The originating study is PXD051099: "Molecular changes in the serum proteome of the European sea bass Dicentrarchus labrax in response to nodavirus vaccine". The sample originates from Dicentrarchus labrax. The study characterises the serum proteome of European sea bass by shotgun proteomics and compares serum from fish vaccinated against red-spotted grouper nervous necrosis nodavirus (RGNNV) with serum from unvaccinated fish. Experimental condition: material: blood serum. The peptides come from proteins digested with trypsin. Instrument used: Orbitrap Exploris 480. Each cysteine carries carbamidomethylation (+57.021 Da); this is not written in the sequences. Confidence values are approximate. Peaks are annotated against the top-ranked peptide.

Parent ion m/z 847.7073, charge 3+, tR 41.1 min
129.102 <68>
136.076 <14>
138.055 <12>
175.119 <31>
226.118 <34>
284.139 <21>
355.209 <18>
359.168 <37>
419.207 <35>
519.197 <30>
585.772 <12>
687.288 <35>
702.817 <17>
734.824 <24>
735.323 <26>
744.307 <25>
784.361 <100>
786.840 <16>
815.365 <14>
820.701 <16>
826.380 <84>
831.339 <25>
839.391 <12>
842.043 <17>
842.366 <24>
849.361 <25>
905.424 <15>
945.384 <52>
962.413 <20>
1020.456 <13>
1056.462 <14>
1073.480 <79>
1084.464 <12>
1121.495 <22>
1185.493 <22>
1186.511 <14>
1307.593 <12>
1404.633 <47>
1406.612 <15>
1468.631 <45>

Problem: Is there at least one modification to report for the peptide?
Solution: Yes, specifically oxidation on M20.

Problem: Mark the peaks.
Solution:
precursor-CH4SO³⁺ 826.38
b10 1073.48
b9 945.38
y11-CH4SO 1404.63
y11 1468.63
b3 359.17
b6 687.29
y3 419.21
PAG internal 226.12
y1 175.12
b4 519.20
y11²⁺ M+1 735.32
b8 831.34
b7 744.31
y11²⁺ 734.82
y9 1185.49
PW internal 284.14
y3-CH4SO 355.21
y11-CH4SO²⁺ 702.82
b14²⁺ 786.84
y7-CH4SO 905.42
imm Y 136.08
b10-NH3 1056.46
y8-CH4SO 1020.46
y8 1084.46
b11²⁺ 585.77

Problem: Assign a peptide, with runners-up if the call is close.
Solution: RSDCPAGSNKPWTDCNYLPM[Oxidation]R, almost certain, 99%

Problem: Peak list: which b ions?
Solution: b3, b4, b6, b7, b8, b9, b10, b11 and b14.

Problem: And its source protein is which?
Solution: Cystatin kininogen-type domain-containing protein (kng1, A0A8P4KQN8), residues 165 to 185.

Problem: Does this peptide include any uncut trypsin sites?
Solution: Uncut after R1; total 1.